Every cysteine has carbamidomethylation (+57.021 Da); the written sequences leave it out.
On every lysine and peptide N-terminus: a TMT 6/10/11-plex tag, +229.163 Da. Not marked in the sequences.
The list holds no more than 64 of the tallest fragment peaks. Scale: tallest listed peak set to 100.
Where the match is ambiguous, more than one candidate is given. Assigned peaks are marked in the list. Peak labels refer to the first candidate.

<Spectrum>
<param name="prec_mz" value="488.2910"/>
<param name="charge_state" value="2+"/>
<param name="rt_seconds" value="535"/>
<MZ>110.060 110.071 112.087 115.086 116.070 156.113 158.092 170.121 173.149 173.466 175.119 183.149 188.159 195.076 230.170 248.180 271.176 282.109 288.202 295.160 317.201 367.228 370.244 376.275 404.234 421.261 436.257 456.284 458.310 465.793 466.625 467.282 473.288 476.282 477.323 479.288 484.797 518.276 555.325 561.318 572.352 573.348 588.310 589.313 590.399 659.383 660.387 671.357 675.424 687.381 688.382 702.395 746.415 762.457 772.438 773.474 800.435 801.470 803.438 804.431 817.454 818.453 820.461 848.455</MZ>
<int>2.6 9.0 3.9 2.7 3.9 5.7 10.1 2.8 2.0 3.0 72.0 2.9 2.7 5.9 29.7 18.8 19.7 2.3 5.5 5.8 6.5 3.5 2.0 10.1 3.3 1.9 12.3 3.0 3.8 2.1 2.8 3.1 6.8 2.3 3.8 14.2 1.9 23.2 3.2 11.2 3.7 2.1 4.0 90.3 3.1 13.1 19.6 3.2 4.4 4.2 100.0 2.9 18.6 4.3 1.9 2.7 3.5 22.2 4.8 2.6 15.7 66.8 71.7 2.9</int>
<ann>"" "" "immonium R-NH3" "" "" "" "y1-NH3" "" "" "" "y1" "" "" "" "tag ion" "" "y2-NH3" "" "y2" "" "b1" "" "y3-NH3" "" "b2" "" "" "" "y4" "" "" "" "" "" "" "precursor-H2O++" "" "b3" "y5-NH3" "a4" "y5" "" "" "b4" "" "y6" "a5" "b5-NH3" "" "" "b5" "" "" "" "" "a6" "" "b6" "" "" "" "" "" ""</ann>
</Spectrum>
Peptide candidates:
1. SSNAVIR - very strong
Share of listed intensity explained: 58%; Cleavages seen: 6 of 6; Protein's organism: Chaetomium thermophilum; Observed mass: 974.567 Da; Stretches of unproven order: none

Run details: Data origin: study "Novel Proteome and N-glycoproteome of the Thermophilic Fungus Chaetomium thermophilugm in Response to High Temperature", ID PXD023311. The sample was obtained from Thermochaetoides thermophila. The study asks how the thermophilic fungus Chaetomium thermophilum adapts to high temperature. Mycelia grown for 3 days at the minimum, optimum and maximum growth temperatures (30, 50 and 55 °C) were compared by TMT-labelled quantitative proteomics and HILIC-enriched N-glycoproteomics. Conditions of this sample: strain: CGMCC 3.17990; material: mycelium; medium: CCM medium; time: 3 days growth; temperature: 30, 50 and 55 °C mixed in one TMT set; fraction: 10. The peptides result from digestion with trypsin. Setup: Q Exactive Plus, HCD.